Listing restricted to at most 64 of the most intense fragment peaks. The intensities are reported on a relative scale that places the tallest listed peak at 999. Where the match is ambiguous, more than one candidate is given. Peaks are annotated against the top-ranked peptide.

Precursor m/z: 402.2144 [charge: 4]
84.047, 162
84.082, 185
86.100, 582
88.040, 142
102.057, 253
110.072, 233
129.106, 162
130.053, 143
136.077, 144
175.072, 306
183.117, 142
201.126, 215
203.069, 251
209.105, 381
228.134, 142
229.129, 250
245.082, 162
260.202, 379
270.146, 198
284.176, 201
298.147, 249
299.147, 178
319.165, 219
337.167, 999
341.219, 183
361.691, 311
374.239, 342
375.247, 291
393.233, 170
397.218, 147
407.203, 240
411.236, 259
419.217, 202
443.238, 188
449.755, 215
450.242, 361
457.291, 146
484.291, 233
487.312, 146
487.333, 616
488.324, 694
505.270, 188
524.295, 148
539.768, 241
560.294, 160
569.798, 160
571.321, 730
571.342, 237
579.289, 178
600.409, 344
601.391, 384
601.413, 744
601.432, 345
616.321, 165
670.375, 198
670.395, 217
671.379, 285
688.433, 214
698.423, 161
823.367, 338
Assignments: y2 +HK 284.176; y4 +VT 484.291; y5 +S 571.321; y6 +V 670.395; y8++ +DI 449.755; b2 +AH 209.105; b3 +Q 337.167; b4 +L 450.242; b5 +E 579.289; b7 +ED 823.367; y9-H2O++ 505.270; y10-H2O++ 569.798; immonium K-NH3 84.082; immonium L/I 86.100; immonium D 88.040; immonium E 102.057; immonium H 110.072
Leading candidate: AHQLEEDIVSVTHK [secure, 99%]
Modifications: none; Formula: C69H112N20O24; Calculated monoisotopic mass: 1604.8158 Da; Cleavages seen: 10 of 13; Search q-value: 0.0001; Protein match: Tax1-binding protein 1 (TAX1BP1, Q86VP1); Position in protein: 231-244; Taxon: Homo sapiens; Measured neutral mass: 1604.828 Da

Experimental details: This one is from Homo sapiens. Peptides were generated by digestion with trypsin. Spectra from TripleTOF 5600.